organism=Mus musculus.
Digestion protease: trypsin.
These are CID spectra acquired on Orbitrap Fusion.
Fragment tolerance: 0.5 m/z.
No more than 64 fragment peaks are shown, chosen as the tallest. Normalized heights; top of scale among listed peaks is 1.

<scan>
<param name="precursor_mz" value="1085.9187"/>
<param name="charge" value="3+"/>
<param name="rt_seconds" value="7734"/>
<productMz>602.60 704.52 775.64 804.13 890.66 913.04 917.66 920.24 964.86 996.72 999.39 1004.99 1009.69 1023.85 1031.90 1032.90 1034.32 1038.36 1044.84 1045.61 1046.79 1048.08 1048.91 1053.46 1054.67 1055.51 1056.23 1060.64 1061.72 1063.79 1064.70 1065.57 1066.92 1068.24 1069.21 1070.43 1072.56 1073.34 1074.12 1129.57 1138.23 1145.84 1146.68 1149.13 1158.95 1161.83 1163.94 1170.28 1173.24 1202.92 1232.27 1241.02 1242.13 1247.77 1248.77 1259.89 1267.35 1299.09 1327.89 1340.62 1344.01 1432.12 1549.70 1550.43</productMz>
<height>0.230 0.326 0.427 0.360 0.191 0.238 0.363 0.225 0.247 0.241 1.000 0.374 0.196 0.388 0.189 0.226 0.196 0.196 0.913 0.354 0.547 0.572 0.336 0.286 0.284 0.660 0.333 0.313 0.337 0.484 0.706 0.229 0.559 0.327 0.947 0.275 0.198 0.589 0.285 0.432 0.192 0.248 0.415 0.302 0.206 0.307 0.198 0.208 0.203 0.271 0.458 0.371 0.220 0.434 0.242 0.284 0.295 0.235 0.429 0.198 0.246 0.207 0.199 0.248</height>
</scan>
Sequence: (+229.16)-EENK(+229.16)SDMNTVLNYIFSHAQVTK(+229.16)
Match confidence: secure, 99%
PTMs: a TMT 6/10/11-plex tag on the N-terminus, a TMT 6/10/11-plex tag on K4 and a TMT 6/10/11-plex tag on K22
Calculated mass: 3254.7214 Da
Mass error: +4.0 ppm
Matched intensity: 32%
Cleavages seen: 11 of 21
Measured neutral mass: 3254.734 Da
Residues the ladder does not order: E1-N3, S5-D6, M7-V10, L11-N12, S16-H17, V20-K22
Fragment matches: 704.52 y4; 775.64 y5; 1146.68 y8; 1259.89 y9; 1048.08 y16++; 1149.13 y18++; 1327.89 y19++; 1161.83 b6; 804.13 b10++; 917.66 b12++; 1055.51 b14++; 1129.57 b15++; 1241.02 b17++; 1340.62 b19++; 1163.94 b16-H2O++; 999.39 b13++ or y7; 1046.79 b5 or b14-H2O++